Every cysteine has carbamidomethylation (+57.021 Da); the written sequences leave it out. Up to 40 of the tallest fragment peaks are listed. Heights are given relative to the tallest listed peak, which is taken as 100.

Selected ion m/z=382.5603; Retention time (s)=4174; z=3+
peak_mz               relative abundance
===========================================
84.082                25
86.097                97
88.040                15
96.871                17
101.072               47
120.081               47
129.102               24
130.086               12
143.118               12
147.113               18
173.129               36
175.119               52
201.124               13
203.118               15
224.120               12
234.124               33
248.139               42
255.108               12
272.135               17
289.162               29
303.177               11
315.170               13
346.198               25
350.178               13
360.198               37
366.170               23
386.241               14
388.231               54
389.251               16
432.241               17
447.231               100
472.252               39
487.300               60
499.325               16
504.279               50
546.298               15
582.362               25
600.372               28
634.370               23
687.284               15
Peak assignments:
immonium K-NH3 84.082
immonium L/I 86.097
y1 175.119
y5++ 224.120
y3 303.177
y7-H2O++ 315.170
y4 360.198
b4 386.241
y5 447.231
b5 499.325
y6 546.298
b6-H2O 582.362
b6 600.372
Candidates, best first:
1. KGSLITVSGGAR 99%
Mods: none; Calculated mass: 1144.6564 Da; Backbone bonds with an ion: 7 of 11; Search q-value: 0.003; Specificity: one end was not made by the enzyme

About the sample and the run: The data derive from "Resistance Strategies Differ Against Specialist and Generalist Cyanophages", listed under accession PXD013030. Experimental condition: organism: Synechococcus; treatment: cyanophage infection. The peptides result from digestion with trypsin. Tandem mass spectra were obtained on Q Exactive by means of HCD fragmentation.